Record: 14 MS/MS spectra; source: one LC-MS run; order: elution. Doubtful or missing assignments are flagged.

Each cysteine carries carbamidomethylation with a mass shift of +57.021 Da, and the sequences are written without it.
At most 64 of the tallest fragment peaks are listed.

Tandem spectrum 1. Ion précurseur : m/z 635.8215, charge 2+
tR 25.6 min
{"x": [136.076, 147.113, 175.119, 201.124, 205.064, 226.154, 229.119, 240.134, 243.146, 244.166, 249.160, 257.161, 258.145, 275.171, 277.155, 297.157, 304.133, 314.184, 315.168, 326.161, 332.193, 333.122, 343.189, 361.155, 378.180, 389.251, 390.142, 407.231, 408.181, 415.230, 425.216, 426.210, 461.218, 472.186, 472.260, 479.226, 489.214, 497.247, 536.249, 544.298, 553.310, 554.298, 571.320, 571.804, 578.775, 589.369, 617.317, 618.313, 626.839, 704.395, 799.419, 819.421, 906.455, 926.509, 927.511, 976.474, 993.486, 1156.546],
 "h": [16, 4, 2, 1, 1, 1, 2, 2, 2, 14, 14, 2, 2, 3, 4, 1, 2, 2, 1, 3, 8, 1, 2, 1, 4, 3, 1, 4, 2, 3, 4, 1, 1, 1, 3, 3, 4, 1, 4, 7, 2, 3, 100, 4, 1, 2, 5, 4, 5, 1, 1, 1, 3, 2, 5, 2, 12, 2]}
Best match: LYSSDDTVNKK picked at isotope +1
ID confidence: 98%
Species: Bombyx mori
Ion assignments:
m/z 136.076: immonium Y
m/z 147.113: y1
m/z 249.160: a2
m/z 277.155: b2
m/z 297.157: int TVN-18
m/z 315.168: int TVN
m/z 389.251: y3
m/z 497.247: y9(2+)
m/z 578.775: y10(2+)
m/z 589.369: y5
m/z 704.395: y6
m/z 819.421: y7
m/z 906.455: y8
m/z 993.486: y9
m/z 1156.546: y10

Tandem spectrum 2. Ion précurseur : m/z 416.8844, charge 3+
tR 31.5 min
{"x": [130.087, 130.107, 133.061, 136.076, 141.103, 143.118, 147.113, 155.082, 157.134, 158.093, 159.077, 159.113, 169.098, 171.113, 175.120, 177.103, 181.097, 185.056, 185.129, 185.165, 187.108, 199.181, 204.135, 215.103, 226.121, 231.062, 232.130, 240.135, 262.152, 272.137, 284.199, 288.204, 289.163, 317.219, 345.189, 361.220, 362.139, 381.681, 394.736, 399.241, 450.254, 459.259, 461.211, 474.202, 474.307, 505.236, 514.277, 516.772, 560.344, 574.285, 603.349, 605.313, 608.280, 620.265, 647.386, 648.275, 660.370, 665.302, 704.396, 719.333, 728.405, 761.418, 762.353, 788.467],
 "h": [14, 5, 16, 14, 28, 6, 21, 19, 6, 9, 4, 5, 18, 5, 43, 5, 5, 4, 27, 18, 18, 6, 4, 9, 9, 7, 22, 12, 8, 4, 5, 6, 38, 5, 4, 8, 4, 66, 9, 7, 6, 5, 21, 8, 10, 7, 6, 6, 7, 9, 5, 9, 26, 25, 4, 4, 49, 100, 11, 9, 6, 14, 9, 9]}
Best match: VDDEKGELVSR picked at isotope +2
ID confidence: 99%
Ion assignments:
m/z 158.093: y1-17
m/z 175.120: y1
m/z 187.108: a2
m/z 215.103: b2
m/z 262.152: y2
m/z 361.220: y3
m/z 394.736: y7(2+)
m/z 450.254: y8-18(2+)
m/z 459.259: y8(2+)
m/z 474.307: y4
m/z 516.772: y9(2+)
m/z 574.285: y10(2+)
m/z 603.349: y5
m/z 660.370: y6
m/z 788.467: y7

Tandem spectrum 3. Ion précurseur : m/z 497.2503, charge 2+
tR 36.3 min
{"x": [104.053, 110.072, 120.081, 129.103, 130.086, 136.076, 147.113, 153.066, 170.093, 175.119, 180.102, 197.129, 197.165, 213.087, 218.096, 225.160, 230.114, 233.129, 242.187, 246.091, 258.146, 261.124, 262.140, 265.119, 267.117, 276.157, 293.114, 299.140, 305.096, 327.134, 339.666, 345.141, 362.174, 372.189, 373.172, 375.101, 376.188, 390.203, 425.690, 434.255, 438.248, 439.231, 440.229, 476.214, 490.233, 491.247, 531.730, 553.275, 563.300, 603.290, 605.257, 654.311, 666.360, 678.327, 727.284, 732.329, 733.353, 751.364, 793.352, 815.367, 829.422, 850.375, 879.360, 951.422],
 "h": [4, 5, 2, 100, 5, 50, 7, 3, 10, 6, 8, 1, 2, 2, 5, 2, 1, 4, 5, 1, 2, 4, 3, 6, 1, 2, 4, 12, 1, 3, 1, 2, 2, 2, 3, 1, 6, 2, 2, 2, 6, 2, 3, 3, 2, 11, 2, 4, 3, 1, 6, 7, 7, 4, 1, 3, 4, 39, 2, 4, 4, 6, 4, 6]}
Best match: YYIDGPHK picked at isotope +1
ID confidence: 85%
Species: Bombyx mori
Ion assignments:
m/z 110.072: immonium H
m/z 129.103: y1-18
m/z 130.086: y1-17
m/z 136.076: immonium Y
m/z 147.113: y1
m/z 299.140: a2
m/z 327.134: b2
m/z 438.248: y4
m/z 553.275: y5
m/z 666.360: y6
m/z 829.422: y7

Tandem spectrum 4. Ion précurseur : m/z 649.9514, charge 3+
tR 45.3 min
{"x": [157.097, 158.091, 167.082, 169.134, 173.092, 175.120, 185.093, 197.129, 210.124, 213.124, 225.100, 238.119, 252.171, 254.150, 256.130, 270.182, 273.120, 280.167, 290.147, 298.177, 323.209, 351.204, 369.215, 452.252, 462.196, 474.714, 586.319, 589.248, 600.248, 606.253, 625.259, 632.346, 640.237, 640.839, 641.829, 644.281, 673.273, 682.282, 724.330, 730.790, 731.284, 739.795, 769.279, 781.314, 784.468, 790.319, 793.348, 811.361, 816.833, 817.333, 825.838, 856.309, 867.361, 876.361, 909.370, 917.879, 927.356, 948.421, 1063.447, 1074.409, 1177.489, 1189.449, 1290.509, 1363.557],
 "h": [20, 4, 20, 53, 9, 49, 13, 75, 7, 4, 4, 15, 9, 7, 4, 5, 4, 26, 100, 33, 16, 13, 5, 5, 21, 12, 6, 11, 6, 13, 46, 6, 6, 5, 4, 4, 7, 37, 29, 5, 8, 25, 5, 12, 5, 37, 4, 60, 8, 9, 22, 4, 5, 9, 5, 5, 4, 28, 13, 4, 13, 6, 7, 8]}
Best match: [Delta:H(2)C(2)]-LGTATDGENDHSVYGDDR
ID confidence: 80%
Ion assignments:
m/z 158.091: y1-17
m/z 169.134: a2
m/z 173.092: int TA
m/z 175.120: y1
m/z 197.129: b2
m/z 225.100: int HS
m/z 270.182: a3
m/z 273.120: y2-17
m/z 280.167: b3-18
m/z 290.147: y2
m/z 298.177: b3
m/z 351.204: b4-18
m/z 369.215: b4
m/z 452.252: b5-18
m/z 462.196: y4
m/z 474.714: y8(2+)
m/z 589.248: y10(2+)
m/z 625.259: y5
m/z 644.281: parent-17(3+)
m/z 673.273: y12-18(2+)
m/z 682.282: y12(2+)
m/z 724.330: y6
m/z 730.790: y13-18(2+)
m/z 731.284: y13-17(2+)
m/z 739.795: y13(2+)
m/z 781.314: y14-18(2+)
m/z 790.319: y14(2+)
m/z 793.348: y7-18
m/z 811.361: y7
m/z 816.833: y15-18(2+)
m/z 817.333: y15-18(2+) 13C
m/z 825.838: y15(2+)
m/z 867.361: y16-18(2+)
m/z 876.361: y16(2+)
m/z 948.421: y8
m/z 1063.447: y9
m/z 1177.489: y10
m/z 1363.557: y12

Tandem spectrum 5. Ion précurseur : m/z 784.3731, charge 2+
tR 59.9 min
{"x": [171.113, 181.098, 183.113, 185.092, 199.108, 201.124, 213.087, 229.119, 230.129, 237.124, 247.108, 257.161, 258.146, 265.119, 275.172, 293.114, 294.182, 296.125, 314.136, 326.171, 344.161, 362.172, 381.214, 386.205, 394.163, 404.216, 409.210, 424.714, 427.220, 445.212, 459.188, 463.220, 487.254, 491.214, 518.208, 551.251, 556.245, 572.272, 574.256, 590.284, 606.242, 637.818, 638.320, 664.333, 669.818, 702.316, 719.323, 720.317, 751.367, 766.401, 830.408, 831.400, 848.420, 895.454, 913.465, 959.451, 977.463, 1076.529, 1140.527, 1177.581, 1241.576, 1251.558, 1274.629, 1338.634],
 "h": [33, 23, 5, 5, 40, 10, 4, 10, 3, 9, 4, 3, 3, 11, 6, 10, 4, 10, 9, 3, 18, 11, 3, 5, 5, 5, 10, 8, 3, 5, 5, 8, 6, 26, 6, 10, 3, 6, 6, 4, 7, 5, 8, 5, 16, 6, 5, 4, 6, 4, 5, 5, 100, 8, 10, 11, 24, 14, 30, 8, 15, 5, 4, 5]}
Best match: IDPTYEPSLM[Oxidation]EQK picked at isotope +1
ID confidence: 99%
Species: Bombyx mori
Ion assignments:
m/z 171.113: int PT-28
m/z 181.098: int PT-18
m/z 185.092: int PS
m/z 199.108: int PT
m/z 201.124: a2
m/z 213.087: int DP
m/z 229.119: b2
m/z 237.124: int TY-28
m/z 247.108: int TY-18
m/z 257.161: y2-18
m/z 258.146: y2-17
m/z 265.119: int TY
m/z 275.172: y2
m/z 293.114: int YE
m/z 296.125: int DPT-18
m/z 314.136: int DPT
m/z 326.171: b3
m/z 344.161: int PTY-18
m/z 362.172: int PTY
m/z 386.205: y3-18
m/z 394.163: int TYE
m/z 404.216: y3
m/z 409.210: b4-18
m/z 424.714: y7(2+)
m/z 427.220: b4
m/z 445.212: int PSLM[Oxidation]
m/z 487.254: y4-64
m/z 491.214: int PTYE
m/z 551.251: y4
m/z 572.272: b5-18
m/z 574.256: int PSLM[Oxidation]E
m/z 590.284: b5
m/z 637.818: y11-64(2+)
m/z 638.320: y11-64(2+) 13C
m/z 664.333: y5
m/z 669.818: y11(2+)
m/z 702.316: int PSLM[Oxidation]EQ
m/z 719.323: b6
m/z 751.367: y6
m/z 830.408: y7-18
m/z 831.400: y7-17
m/z 848.420: y7
m/z 913.465: y8-64
m/z 959.451: y8-18
m/z 977.463: y8
m/z 1076.529: y9-64
m/z 1140.527: y9
m/z 1177.581: y10-64
m/z 1241.576: y10
m/z 1274.629: y11-64
m/z 1338.634: y11

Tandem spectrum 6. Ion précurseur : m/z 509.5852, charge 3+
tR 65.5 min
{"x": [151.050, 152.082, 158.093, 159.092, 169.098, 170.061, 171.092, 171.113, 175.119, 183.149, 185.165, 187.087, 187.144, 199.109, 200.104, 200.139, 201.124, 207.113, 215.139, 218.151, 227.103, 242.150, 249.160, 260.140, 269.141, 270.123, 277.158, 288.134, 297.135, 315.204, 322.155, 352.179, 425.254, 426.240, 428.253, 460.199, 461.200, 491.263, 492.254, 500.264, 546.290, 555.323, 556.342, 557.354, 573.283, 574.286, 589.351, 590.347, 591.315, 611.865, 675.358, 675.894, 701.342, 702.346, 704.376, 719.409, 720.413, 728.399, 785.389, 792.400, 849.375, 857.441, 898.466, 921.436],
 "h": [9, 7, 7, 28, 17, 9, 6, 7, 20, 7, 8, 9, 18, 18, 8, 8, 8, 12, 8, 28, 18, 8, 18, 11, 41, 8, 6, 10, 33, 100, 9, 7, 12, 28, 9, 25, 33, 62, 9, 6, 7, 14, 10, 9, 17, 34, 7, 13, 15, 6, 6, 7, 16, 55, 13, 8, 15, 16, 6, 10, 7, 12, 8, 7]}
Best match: ITWYIM[Oxidation]TSEHTK picked at isotope +1
ID confidence: 40%
Ion assignments:
m/z 159.092: immonium W
m/z 187.144: a2
m/z 215.139: b2
m/z 702.346: y6
m/z 849.375: y7
m/z 898.466: y8-64

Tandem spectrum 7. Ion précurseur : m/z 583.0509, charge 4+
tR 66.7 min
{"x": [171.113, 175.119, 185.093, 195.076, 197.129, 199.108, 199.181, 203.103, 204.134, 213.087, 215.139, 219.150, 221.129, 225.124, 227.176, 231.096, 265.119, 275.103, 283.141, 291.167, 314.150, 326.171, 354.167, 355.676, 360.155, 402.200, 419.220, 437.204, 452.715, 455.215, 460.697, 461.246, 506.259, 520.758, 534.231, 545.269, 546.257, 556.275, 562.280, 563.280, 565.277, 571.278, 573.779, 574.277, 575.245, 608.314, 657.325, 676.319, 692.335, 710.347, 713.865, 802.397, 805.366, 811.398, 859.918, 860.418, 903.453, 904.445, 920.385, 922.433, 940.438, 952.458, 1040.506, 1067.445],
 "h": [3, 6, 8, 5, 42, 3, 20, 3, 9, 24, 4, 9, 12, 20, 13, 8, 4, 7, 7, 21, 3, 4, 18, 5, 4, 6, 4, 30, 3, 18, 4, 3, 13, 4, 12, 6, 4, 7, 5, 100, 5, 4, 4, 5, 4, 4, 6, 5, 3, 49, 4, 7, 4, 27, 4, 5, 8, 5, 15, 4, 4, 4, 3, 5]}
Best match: LLTPGQYEITATHTGHFQASR picked at isotope +1
ID confidence: 90%
Species: Bombyx mori
Ion assignments:
m/z 175.119: y1
m/z 199.181: a2
m/z 227.176: b2
m/z 461.246: y4
m/z 520.758: y9(2+)
m/z 562.280: y10-18(2+)
m/z 571.278: y10(2+)
m/z 608.314: y5
m/z 657.325: y12(2+)
m/z 713.865: y13(2+)
m/z 802.397: y7
m/z 859.918: y15(2+)
m/z 860.418: y15(2+) 13C
m/z 903.453: y8
m/z 952.458: y17(2+)
m/z 1040.506: y9

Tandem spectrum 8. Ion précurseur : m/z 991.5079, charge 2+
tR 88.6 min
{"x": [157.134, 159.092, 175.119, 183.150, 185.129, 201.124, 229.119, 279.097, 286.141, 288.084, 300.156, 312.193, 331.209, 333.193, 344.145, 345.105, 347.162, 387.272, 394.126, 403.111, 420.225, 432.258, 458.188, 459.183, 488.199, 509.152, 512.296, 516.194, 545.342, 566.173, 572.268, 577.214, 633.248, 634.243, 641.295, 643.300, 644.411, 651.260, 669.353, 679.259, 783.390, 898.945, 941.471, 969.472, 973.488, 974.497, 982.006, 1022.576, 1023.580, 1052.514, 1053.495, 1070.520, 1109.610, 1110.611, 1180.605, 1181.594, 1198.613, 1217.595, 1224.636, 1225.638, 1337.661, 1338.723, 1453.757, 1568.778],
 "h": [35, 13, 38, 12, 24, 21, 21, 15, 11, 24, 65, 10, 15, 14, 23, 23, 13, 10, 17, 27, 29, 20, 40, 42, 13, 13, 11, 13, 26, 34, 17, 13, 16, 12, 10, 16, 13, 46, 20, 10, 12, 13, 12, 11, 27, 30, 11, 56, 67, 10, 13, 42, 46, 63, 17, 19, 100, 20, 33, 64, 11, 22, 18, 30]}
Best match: AIDLDDLDSPSGHVLTGVR picked at isotope +2
ID confidence: 99%
Ion assignments:
m/z 157.134: a2
m/z 175.119: y1
m/z 185.129: b2
m/z 300.156: b3
m/z 331.209: y3
m/z 344.145: int DLD
m/z 432.258: y4
m/z 545.342: y5
m/z 643.300: b6
m/z 644.411: y6
m/z 1022.576: y10
m/z 1023.580: y10 13C
m/z 1109.610: y11
m/z 1110.611: y11 13C
m/z 1224.636: y12
m/z 1225.638: y12 13C

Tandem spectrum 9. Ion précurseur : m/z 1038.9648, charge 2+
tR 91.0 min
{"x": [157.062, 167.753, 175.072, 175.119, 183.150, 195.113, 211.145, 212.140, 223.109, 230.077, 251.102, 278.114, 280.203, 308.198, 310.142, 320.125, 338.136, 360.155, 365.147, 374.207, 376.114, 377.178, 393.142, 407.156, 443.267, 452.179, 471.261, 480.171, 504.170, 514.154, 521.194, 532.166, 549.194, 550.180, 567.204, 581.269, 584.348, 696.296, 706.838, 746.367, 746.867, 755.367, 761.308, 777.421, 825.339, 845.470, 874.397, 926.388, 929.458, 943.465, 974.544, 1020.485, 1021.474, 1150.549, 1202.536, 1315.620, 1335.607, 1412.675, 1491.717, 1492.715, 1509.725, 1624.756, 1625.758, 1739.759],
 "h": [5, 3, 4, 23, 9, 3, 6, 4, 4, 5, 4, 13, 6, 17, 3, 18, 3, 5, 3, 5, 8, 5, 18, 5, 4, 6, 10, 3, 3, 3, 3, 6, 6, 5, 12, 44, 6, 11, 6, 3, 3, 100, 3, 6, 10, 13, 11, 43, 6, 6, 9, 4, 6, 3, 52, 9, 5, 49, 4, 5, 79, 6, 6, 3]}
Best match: SSYNDPPIYITEN[Deamidated]GFSDR picked at isotope +1
ID confidence: 90%
Species: Bombyx mori
Ion assignments:
m/z 157.062: b2-18
m/z 175.072: b2
m/z 175.119: y1
m/z 183.150: int PI-28
m/z 195.113: int PP
m/z 211.145: int PI
m/z 223.109: int SY-28
m/z 230.077: int ND
m/z 251.102: int SY
m/z 278.114: int YN
m/z 308.198: int PPI
m/z 310.142: a3
m/z 320.125: b3-18
m/z 338.136: b3
m/z 360.155: y3-17
m/z 365.147: int SYN
m/z 374.207: int PIY
m/z 377.178: y3
m/z 393.142: int YND
m/z 407.156: int N[Deamidated]GFS
m/z 452.179: b4
m/z 471.261: int PPIY
m/z 480.171: int SYND
m/z 549.194: b5-18
m/z 550.180: b5-17
m/z 567.204: b5
m/z 581.269: y5
m/z 584.348: int PPIYI
m/z 696.296: y6
m/z 706.838: y12(2+)
m/z 746.367: y13-18(2+)
m/z 746.867: y13-18(2+) 13C
m/z 755.367: y13(2+)
m/z 761.308: b7
m/z 825.339: y7
m/z 874.397: b8
m/z 926.388: y8
m/z 1150.549: b10
m/z 1202.536: y10
m/z 1315.620: y11
m/z 1412.675: y12
m/z 1491.717: y13-18
m/z 1492.715: y13-18 13C
m/z 1509.725: y13
m/z 1624.756: y14
m/z 1625.758: y14 13C

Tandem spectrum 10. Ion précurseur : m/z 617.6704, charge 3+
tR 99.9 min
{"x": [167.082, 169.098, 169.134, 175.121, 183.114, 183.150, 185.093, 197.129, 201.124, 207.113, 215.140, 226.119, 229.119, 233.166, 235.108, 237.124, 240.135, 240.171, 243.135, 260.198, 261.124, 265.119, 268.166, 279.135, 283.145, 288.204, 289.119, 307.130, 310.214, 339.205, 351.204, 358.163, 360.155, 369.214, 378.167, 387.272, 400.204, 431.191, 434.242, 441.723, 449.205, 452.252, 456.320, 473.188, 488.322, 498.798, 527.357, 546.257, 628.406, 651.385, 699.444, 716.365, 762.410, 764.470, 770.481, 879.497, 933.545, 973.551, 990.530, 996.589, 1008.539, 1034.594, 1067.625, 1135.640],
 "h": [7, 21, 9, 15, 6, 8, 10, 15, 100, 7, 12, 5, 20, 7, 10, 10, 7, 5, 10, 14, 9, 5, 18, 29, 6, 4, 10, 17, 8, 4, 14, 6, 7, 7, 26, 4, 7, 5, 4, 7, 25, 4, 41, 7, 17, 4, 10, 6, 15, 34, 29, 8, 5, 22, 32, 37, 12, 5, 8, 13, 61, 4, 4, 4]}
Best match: [Acetyl]-TYAAPAVTTYAATAPVLK
ID confidence: 85%
Error: +3.7 ppm
Ion assignments:
m/z 240.135: int AAP
m/z 260.198: y2
m/z 268.166: int PAV
m/z 279.135: a2
m/z 289.119: b2-18
m/z 307.130: b2
m/z 310.214: int PVL
m/z 339.205: int APAV
m/z 360.155: b3-18
m/z 369.214: int PAVT
m/z 378.167: b3
m/z 431.191: b4-18
m/z 449.205: b4
m/z 456.320: y4
m/z 527.357: y5
m/z 546.257: b5
m/z 628.406: y6
m/z 699.444: y7
m/z 716.365: b7
m/z 770.481: y8
m/z 933.545: y9
m/z 1034.594: y10
m/z 1135.640: y11

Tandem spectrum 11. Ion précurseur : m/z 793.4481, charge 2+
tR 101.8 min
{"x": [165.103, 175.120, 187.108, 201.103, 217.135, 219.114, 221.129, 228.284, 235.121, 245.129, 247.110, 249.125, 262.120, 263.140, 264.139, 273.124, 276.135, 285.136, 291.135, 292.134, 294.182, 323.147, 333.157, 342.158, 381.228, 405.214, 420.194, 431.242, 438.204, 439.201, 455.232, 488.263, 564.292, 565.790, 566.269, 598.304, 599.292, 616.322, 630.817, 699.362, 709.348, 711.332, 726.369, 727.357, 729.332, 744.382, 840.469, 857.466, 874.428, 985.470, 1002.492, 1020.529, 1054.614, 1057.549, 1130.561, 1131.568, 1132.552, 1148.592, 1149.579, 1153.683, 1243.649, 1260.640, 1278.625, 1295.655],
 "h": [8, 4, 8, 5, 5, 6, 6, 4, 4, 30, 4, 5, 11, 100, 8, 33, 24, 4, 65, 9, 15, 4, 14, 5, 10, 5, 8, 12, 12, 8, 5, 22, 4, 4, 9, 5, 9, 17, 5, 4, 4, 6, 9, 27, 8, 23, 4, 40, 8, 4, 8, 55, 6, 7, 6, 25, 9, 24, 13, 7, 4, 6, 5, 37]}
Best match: FNAVVTLIAFQPHK picked at isotope +1
ID confidence: 50%
Ion assignments:
m/z 262.120: b2
m/z 333.157: b3
m/z 381.228: y3
m/z 840.469: y7
m/z 1054.614: y9
m/z 1153.683: y10

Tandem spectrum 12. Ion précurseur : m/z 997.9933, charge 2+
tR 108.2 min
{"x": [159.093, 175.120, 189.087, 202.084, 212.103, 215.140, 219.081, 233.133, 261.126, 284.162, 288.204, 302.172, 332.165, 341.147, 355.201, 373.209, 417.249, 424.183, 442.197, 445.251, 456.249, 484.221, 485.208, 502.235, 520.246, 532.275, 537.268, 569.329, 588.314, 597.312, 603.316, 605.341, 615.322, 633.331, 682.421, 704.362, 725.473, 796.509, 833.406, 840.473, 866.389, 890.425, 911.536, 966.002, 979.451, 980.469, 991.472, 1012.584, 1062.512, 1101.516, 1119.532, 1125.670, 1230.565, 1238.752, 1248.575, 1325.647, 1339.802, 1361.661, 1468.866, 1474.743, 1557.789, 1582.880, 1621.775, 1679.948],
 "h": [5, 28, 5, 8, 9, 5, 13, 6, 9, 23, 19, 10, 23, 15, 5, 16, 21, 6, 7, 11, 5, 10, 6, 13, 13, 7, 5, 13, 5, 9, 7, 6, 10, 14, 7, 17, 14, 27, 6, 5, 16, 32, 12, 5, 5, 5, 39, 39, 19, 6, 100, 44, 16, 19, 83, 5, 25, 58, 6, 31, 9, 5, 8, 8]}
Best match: STLAM[Oxidation]LLEGATGETADEIR picked at isotope +1
ID confidence: 99%
Ion assignments:
m/z 175.120: y1
m/z 189.087: b2
m/z 215.140: int TL
m/z 219.081: int AM[Oxidation]
m/z 233.133: int M[Oxidation]L-28
m/z 261.126: int M[Oxidation]L
m/z 284.162: b3-18
m/z 288.204: y2
m/z 302.172: b3
m/z 332.165: int LAM[Oxidation]
m/z 355.201: b4-18
m/z 373.209: b4
m/z 417.249: y3
m/z 445.251: int LAM[Oxidation]L
m/z 456.249: b5-64
m/z 502.235: b5-18
m/z 520.246: b5
m/z 532.275: y4
m/z 569.329: b6-64
m/z 603.316: y5
m/z 615.322: b6-18
m/z 633.331: b6
m/z 682.421: b7-64
m/z 704.362: y6
m/z 833.406: y7
m/z 890.425: y8
m/z 991.472: y9
m/z 1062.512: y10
m/z 1101.516: y11-18
m/z 1119.532: y11
m/z 1230.565: y12-18
m/z 1248.575: y12
m/z 1361.661: y13
m/z 1474.743: y14
m/z 1557.789: y15-64
m/z 1621.775: y15

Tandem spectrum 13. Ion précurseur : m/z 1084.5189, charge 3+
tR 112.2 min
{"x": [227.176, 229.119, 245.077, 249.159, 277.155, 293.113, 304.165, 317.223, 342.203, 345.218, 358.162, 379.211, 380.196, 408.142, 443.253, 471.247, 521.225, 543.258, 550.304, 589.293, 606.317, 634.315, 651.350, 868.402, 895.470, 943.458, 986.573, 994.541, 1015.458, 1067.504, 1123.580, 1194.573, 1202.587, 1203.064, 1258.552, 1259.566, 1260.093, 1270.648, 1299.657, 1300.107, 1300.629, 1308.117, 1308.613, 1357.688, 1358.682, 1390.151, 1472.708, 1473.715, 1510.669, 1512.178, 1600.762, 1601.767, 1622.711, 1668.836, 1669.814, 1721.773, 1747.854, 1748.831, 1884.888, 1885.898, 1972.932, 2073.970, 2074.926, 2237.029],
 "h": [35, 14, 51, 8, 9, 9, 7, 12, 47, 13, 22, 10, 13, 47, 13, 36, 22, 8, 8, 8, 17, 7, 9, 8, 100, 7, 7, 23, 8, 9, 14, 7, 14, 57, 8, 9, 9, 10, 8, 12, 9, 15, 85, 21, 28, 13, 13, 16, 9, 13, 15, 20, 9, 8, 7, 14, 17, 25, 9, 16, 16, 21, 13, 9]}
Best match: LIDEYPNPAYTSHFQ[Deamidated]DSFEVPFTFVER picked at isotope +2
ID confidence: 90%
Ion assignments:
m/z 227.176: b2
m/z 229.119: int ID
m/z 245.077: int DE
m/z 293.113: int EY
m/z 304.165: y2
m/z 342.203: b3
m/z 358.162: int IDE
m/z 380.196: int PNPA
m/z 408.142: int DEY
m/z 443.253: a4
m/z 471.247: b4
m/z 521.225: int IDEY
m/z 543.258: int PNPAY
m/z 550.304: y4
m/z 606.317: a5
m/z 634.315: b5
m/z 651.350: y5
m/z 895.470: y7
m/z 943.458: y15(2+)
m/z 994.541: y8
m/z 1123.580: y9
m/z 1194.573: y20-17(2+)
m/z 1203.064: y20(2+)
m/z 1260.093: y21(2+)
m/z 1270.648: y10
m/z 1300.107: b22(2+)
m/z 1308.613: y22(2+)
m/z 1357.688: y11
m/z 1358.682: y11 13C
m/z 1390.151: y23(2+)
m/z 1472.708: y12
m/z 1473.715: b25(2+)
m/z 1512.178: y25(2+)
m/z 1601.767: y13
m/z 1748.831: y14
m/z 1885.898: y15
m/z 1972.932: y16
m/z 2073.970: y17
m/z 2237.029: y18

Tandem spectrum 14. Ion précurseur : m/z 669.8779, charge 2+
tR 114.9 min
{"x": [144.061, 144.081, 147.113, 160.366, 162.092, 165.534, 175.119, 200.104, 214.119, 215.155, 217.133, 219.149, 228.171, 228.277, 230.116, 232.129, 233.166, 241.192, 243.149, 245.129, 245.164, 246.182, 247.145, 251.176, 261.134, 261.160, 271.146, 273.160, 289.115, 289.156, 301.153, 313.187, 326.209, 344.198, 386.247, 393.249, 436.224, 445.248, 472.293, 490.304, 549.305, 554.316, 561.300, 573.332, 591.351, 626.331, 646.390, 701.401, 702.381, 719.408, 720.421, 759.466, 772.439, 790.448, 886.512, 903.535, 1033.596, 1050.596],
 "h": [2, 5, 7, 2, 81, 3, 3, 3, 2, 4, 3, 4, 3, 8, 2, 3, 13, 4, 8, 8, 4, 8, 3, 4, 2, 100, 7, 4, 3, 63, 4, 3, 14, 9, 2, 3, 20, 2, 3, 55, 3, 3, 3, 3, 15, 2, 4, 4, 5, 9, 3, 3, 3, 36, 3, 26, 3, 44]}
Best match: [Acetyl]-FVFLAQTPFVK
ID confidence: 80%
Ion assignments:
m/z 147.113: y1
m/z 162.092: a1
m/z 200.104: int AQ
m/z 217.133: int PF-28
m/z 219.149: int VF-28
m/z 228.171: y2-18
m/z 230.116: int QT
m/z 245.129: int PF
m/z 246.182: y2
m/z 247.145: int VF
m/z 261.160: a2
m/z 271.146: b2-18
m/z 289.156: b2
m/z 301.153: int AQT
m/z 313.187: int LAQ
m/z 344.198: int PFV
m/z 393.249: y3
m/z 436.224: b3
m/z 445.248: int TPFV
m/z 472.293: y4-18
m/z 490.304: y4
m/z 549.305: b4
m/z 591.351: y5
m/z 701.401: y6-18
m/z 702.381: y6-17
m/z 719.408: y6
m/z 772.439: y7-18
m/z 790.448: y7
m/z 886.512: y8-17
m/z 903.535: y8
m/z 1050.596: y9

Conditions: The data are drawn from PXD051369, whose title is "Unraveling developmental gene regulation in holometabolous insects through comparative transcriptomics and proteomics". This one is from Bombyx mori. Experimental condition: material: whole animal; time: pupa, day 3 post-pupation; stage: pupa. Digestion of the proteins employed trypsin. Acquired on Orbitrap Exploris 480 with HCD.